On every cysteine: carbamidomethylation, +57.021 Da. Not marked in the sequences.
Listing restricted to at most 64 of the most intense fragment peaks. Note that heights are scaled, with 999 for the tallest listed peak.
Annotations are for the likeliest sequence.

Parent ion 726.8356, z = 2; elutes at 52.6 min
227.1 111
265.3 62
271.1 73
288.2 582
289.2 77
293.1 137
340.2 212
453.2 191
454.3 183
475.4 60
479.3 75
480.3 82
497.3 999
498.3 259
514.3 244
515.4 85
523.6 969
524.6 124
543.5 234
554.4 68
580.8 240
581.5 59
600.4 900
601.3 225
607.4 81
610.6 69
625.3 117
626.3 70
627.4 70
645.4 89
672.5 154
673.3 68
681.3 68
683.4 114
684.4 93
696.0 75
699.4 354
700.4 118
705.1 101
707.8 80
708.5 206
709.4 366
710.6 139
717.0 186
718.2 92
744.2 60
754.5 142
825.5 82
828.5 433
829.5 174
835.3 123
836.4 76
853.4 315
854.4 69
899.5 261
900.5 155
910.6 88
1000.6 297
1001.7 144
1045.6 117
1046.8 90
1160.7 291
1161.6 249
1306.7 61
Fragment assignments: 543.5: y5 | 600.4: y6 +G | 699.4: y7 +V | 828.5: y8 +E | 899.5: y9 +A | 1000.6: y10 +T | 1160.7: y11 +C | 580.8: y11++ | 645.4: y12++ +E | 293.1: b2 +YE | 453.2: b3 +C | 554.4: b4 +T | 625.3: b5 +A | 853.4: b7 +EV | 1306.7: b12 | 681.3: y7-H2O | 835.3: b7-H2O | 265.3: a2 | 601.3: y6 13C | 700.4: y7 13C | 829.5: y8 13C | 854.4: b7 13C | 900.5: y9 13C | 1001.7: y10 13C | 1161.6: y11 13C
First choice: YECTAEVGPEGIK (secure)
Chemical formula: C62H97N15O23S | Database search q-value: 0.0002 | Protein: DUF2914 domain-containing protein (MXAN_0703, Q1DEF2) | Location: 74-86 | Order not shown by the fragments: P9-I12

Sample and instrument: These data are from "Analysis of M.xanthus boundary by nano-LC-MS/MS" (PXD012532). organism=Myxococcus xanthus DK 1622. Proteomics of Myxococcus xanthus colony boundaries formed between wild-type DK1622 and the incompatible immunity mutant ΔMXAN_0049 on agar plates. Cells from the boundary zone are compared with cells from non-boundary interaction zones (DK1622 against DK1622 and ΔMXAN_0049 against ΔMXAN_0049), with three biological replicates each. Conditions of this sample: strain: DK1622; material: colony cells from interaction zone; medium: CTT agar (1.5%); pairing: wild type with wild type (non-boundary); genotype: wild type. Peptides were generated by digestion with trypsin. Run on LTQ Orbitrap Velos, fragmented with CID. Fragment masses are of low resolution, good to about 0.5 m/z.